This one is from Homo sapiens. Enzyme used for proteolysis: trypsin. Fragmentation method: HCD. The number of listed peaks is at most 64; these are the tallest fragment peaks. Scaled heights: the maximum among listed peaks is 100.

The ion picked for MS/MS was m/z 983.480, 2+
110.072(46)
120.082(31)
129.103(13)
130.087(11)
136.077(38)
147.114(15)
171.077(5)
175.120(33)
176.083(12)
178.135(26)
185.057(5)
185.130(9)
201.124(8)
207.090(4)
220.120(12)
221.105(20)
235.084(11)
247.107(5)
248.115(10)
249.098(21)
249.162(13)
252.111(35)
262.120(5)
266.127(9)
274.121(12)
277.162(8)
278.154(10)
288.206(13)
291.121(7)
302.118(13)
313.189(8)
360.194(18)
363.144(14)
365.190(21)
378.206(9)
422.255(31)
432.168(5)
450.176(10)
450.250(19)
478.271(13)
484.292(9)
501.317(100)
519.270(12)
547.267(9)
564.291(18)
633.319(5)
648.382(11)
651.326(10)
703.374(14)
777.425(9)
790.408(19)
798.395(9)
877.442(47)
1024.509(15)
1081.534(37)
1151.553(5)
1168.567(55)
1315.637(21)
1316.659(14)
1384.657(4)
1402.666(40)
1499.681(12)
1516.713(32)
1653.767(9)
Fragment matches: 175.120: y(1), 288.206: y(2), 501.317: y(4), 703.374: y(6), 790.408: y(7), 877.442: y(8), 1024.509: y(9), 1081.534: y(10), 1168.567: y(11), 1315.637: y(12), 1402.666: y(13), 1516.713: y(14), 1653.767: y(15), 185.130: b(2), 313.189: b(3), 450.250: b(4), 564.291: b(5), 651.326: b(6), 798.395: b(7), 484.292: y(4)-NH3, 1384.657: y(13)-H2O, 1499.681: y(14)-NH3, 547.267: b(5)-NH3, 633.319: b(6)-H2O, 422.255: a(4), 252.111: HN internal, 266.127: QH internal, 110.072: imm. H, 120.082: imm. F
Possible sequences:
#1 LAQHNSFSGFSSSDNVLR	99%
Modified residues: none | Monoisotopic mass: 1964.9341 Da | Intensity explained: 62% | Cleavages seen: 14 of 17 | Protein: Raftlin-2 (RFTN2, Q52LD8) | Residues: 465-482 | Observed mass: 1964.945 Da | Residues whose order the peaks leave open: L1-A2, S13-D14, N15-V16